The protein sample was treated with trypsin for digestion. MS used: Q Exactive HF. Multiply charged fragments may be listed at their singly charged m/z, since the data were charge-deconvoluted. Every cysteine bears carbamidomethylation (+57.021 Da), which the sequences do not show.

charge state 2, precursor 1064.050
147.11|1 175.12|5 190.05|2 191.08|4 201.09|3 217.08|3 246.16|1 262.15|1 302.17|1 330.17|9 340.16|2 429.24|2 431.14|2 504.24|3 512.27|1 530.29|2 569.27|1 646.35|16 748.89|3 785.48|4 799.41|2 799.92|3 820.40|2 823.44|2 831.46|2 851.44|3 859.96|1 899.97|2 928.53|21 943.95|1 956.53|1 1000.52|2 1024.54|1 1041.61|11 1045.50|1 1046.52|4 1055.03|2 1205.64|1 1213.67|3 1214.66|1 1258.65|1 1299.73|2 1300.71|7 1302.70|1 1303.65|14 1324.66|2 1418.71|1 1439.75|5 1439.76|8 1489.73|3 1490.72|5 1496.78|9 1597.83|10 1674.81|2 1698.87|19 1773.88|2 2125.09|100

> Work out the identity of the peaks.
{"y1+ +R": 175.12, "y2+ +S": 262.15, "y6+": 646.35, "y8+ +GK": 831.46, "y9+ +P": 928.53, "y10+ +L": 1041.61, "y12+ +GD": 1213.67, "y14+ +PE": 1439.75, "y15+ +G": 1496.78, "y15++": 748.89, "y16+ +T": 1597.83, "y16++": 799.41, "y17+ +T": 1698.87, "b2+ +TD": 217.08, "b3+ +L": 330.17, "b4+ +V": 429.24, "b5+ +T": 530.29, "b5-H2O+": 512.27, "a3+": 302.17, "y16++ iso1": 799.92}

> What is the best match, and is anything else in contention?
TDLVTTGPEGDLPGKPTSVSR
Reliability: high